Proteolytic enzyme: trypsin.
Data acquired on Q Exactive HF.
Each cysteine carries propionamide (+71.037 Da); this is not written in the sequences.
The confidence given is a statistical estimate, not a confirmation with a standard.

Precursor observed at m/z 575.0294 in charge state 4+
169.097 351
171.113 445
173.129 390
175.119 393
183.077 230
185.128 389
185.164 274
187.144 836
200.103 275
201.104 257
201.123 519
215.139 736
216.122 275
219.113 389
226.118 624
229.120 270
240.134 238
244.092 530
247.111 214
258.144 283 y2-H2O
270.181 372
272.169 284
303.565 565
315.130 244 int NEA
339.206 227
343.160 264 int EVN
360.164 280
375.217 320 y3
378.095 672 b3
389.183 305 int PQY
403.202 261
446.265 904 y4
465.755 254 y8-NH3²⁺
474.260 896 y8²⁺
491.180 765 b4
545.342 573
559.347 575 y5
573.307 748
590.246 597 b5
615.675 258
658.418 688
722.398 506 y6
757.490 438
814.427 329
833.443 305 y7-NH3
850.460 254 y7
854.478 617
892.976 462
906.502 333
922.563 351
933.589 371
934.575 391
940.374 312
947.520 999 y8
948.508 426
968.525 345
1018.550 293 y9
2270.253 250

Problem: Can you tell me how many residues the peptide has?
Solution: Residue count: 20.

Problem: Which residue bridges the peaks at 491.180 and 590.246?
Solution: Gap: 99.066 | Match: valine (V) | Residue mass: 99.068

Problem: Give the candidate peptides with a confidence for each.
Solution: DM(+15.99)DLVEVNEAFAPQYLAVEK
Estimated confidence: 99%
Could also be: none close
Further peaks fit a co-eluting peptide: GLVLVTDAVPALGLGNGR [z=3] - b2 171.113, y1 175.119, b3 270.181, y4 403.202, y6 573.307, y9 854.478